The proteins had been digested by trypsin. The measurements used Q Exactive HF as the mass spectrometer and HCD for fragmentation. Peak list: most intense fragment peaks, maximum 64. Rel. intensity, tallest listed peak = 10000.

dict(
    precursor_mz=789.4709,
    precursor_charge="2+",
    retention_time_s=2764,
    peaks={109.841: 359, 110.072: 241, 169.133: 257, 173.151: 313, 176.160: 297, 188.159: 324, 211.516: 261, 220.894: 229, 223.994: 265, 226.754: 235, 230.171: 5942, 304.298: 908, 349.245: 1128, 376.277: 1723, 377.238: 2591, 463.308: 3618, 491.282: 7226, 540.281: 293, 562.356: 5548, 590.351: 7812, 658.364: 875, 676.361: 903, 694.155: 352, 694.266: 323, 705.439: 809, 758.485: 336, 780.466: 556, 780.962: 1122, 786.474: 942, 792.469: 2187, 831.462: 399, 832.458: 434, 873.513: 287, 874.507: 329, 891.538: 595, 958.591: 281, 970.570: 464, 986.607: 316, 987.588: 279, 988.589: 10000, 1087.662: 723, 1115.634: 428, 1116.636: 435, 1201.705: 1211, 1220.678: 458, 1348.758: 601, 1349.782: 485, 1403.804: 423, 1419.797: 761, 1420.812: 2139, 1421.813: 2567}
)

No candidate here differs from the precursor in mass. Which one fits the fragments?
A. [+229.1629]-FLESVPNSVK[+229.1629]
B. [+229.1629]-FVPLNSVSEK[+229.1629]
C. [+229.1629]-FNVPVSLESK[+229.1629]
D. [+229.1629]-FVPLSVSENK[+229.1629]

C, namely [+229.1629]-FNVPVSLESK[+229.1629].

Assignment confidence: almost certain
Peak assignments: 230.171 intact tag, 349.245 a1, 376.277 y1, 377.238 b1, 463.308 y2, 491.282 b2, 562.356 a3, 590.351 b3, 705.439 y4, 780.466 parent-H2O²⁺, 780.962 parent-NH3²⁺, 786.474 b5, 792.469 y5, 873.513 b6, 874.507 y6-NH3, 891.538 y6, 970.570 y7-H2O, 988.589 y7, 1087.662 y8, 1115.634 b8, 1116.636 b8 M+1, 1201.705 y9